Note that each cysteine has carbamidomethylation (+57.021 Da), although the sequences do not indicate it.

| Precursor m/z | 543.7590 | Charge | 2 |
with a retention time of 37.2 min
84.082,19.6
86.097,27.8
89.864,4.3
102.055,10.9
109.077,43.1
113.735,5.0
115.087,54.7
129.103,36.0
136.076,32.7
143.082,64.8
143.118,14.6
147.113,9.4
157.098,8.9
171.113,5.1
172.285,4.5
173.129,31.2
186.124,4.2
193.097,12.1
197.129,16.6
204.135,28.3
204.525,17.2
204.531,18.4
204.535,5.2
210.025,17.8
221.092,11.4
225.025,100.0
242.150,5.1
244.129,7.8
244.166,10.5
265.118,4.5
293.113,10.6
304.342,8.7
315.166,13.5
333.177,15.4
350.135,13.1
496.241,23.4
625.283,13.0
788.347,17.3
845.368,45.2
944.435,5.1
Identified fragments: 84.08 immonium K-NH3, 102.06 immonium E, 115.09 a2, 129.10 y1-H2O, 136.08 immonium Y, 143.08 b2, 143.12 int AV-CO, 147.11 y1, 157.10 int VG, 171.11 int AV, 186.12 y2-H2O, 193.10 int GY-CO, 204.14 y2, 221.09 int GY, 242.15 b3, 265.12 int YE-CO, 293.11 int YE, 315.17 y3-H2O, 333.18 y3, 350.14 int GYE, 496.24 y4, 625.28 y5, 788.35 y6, 845.37 y7, 944.44 y8
Call: AAVGYEYEGK
Reliability: very strong
Precursor mass error: +0.5 ppm
Backbone bonds with an ion: 8 of 9
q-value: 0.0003
Peptide ends: one end was not made by the enzyme
Order taken from the database: none

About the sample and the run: Protease for the digest: trypsin. Tandem mass spectra were obtained on Q Exactive.